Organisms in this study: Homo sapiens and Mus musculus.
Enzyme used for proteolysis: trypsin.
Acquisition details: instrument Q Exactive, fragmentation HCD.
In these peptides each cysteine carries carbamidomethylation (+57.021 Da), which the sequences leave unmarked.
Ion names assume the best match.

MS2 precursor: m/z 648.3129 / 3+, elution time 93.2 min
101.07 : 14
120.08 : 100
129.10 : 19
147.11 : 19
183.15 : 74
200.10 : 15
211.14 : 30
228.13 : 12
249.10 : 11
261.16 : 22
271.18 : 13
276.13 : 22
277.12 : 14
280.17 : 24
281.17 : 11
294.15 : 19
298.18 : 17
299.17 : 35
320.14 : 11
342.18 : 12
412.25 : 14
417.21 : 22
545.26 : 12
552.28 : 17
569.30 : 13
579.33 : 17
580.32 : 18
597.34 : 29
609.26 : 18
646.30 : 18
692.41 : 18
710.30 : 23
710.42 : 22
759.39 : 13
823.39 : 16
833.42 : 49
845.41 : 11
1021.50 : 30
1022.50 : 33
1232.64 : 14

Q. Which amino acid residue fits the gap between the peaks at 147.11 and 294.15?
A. Taking the difference yields 147.04, in agreement with methionine (M) with oxidation, residue mass 147.04.

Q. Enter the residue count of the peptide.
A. It has 16 residues.

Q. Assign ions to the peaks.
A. 147.11 = y1 +K; 294.15 = y2 +M(+15.99); 609.26 = y5 +AED; 710.30 = y6 +T; 823.39 = y7 +L; 342.18 = b3 +QNV; 569.30 = b5 +QV; 845.41 = b7 +FE; 129.10 = y1-H2O; 277.12 = y2-NH3; 545.26 = y5-CH4SO; 646.30 = y6-CH4SO; 759.39 = y7-CH4SO; 552.28 = b5-NH3; 101.07 = a1; 120.08 = imm(F)

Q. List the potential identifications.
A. QNVQVFEFQLTAEDM(+15.99)K (prob. 0.99)
Further peaks fit a co-eluting peptide: QAVLGAGLPISTPCTTINK/3 at m/z 647.69, with 200.10 = b2; 261.16 = y2; 299.17 = b3; 412.25 = b4; 597.34 = b7; 710.42 = b8; 833.42 = y7; 1021.50 = y9